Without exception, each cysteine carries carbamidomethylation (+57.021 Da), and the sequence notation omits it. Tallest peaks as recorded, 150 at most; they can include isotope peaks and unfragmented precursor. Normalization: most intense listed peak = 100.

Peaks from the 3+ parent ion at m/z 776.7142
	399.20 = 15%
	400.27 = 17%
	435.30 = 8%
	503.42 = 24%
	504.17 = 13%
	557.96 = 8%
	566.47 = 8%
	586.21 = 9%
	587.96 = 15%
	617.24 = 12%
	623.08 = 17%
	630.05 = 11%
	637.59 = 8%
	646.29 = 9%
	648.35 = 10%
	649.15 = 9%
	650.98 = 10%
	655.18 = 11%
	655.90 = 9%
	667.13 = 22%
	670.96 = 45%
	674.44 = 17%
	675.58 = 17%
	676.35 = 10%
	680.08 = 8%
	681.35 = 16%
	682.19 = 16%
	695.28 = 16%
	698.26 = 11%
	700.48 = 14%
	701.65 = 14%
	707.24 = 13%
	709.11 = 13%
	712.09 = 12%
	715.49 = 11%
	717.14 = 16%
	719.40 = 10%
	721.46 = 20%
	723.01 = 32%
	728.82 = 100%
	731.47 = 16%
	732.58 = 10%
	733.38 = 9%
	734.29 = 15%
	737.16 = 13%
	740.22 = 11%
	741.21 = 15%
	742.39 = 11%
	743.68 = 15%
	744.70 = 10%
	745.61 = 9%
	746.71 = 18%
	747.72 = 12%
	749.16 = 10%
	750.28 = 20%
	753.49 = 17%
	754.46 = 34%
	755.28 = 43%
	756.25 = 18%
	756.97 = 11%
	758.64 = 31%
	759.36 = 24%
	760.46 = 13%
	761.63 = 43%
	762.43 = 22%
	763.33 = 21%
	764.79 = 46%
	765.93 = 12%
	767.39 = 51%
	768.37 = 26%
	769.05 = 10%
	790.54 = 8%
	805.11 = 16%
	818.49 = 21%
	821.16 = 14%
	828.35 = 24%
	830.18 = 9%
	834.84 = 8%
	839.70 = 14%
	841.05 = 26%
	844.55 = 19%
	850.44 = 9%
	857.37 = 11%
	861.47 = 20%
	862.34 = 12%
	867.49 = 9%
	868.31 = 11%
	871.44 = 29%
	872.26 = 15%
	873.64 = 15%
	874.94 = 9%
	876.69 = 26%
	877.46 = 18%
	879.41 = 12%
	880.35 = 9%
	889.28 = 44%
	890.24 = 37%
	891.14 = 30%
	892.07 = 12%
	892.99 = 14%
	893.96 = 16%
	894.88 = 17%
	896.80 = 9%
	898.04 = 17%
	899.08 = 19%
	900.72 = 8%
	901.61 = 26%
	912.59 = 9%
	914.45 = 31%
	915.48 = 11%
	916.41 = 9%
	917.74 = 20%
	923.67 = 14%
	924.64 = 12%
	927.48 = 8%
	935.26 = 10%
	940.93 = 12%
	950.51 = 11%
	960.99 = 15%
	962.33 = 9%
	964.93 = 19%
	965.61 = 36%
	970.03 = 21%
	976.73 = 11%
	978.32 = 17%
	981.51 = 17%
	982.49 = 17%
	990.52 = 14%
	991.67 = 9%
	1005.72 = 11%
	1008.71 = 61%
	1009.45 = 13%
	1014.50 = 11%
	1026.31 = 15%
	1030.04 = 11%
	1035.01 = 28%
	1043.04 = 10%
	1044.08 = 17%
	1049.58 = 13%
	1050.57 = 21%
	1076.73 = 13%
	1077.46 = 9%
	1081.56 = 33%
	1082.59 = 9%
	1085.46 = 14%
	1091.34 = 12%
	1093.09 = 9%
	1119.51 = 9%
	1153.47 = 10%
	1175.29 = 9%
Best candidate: SGPASTFNDRVFASEM(ox)NAGIIK (confidence 99%)
Molecular formula: C100H158N28O34S; Matched intensity: 10%; Backbone bonds with an ion: 5 of 21; Order not fixed by the main ion series: S1-G2, P3-A4, T6-F7, N8-F12, A13-K22
Labelled peaks: 1049.58 y10; 841.05 y15++; 1008.71 y18++; 728.82 y20+++; 400.27 b5; 648.35 b7 or y12++; 914.45 y16++ or b17++

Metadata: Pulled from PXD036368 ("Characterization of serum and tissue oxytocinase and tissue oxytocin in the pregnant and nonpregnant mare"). Sample origin: Equus caballus. Proteolysis was carried out with trypsin. Instrument | Orbitrap Fusion. The fragment scans are low resolution (about ±0.5 m/z).